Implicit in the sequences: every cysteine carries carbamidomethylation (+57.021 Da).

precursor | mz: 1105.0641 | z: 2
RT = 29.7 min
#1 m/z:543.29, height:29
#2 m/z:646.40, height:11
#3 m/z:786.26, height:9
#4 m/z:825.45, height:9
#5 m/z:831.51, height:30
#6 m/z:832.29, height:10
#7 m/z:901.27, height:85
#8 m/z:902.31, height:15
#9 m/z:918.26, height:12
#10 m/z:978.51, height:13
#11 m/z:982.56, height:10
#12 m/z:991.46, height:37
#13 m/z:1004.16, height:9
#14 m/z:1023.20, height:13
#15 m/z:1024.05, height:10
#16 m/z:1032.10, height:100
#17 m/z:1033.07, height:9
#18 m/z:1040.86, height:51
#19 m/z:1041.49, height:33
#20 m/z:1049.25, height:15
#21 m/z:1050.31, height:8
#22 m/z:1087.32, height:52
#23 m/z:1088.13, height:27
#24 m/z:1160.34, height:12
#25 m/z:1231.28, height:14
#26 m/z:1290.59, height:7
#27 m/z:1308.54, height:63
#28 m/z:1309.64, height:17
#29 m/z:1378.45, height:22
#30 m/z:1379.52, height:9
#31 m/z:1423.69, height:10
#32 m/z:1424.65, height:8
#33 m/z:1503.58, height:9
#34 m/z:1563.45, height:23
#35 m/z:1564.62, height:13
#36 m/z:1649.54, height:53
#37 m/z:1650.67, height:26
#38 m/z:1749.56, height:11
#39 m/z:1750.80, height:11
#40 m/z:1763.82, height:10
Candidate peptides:
* KVFANPEDCVAFGKGENAKK, probability 99%
Molecular formula: C97H153N27O30S
Mass error: +6.3 ppm
Intensity explained: 78%
Bond coverage: 12 of 19
Order not shown by the fragments: P6-E7, C9-V10, G13-K14, G15-E16, N17-K20
Peak assignments:
m/z 1032.10: b19²⁺ or y19-H2O²⁺
m/z 901.27: b8
m/z 1308.54: y12
m/z 1649.54: y15
m/z 1040.86: y19²⁺
m/z 991.46: y18²⁺
m/z 831.51: y8
m/z 543.29: b5-NH3
m/z 1650.67: y15 M+1
m/z 1563.45: b14
m/z 1378.45: b12
m/z 1309.64: y12 M+1
m/z 902.31: b8 M+1
m/z 1049.25: y10
m/z 1231.28: b11
m/z 1564.62: b14 M+1
m/z 978.51: y9
m/z 918.26: y17²⁺
m/z 1160.34: b10
m/z 1749.56: b16
m/z 1763.82: y16
m/z 1423.69: y13
m/z 1379.52: b12 M+1
m/z 786.26: b7
m/z 825.45: y15²⁺
m/z 1050.31: y10 M+1
m/z 1424.65: y13 M+1
m/z 1290.59: y12-H2O

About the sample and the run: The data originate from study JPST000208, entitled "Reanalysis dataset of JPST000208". The sample comes from Homo sapiens. Experimental condition: material: cultured cells; health: colorectal cancer; mixed cell lines: SW480 (non-metastatic) and SW620 (metastatic). Digestion of the proteins employed trypsin. Acquisition instrument: LTQ Orbitrap Velos. Fragment m/z values are accurate only to about 0.5.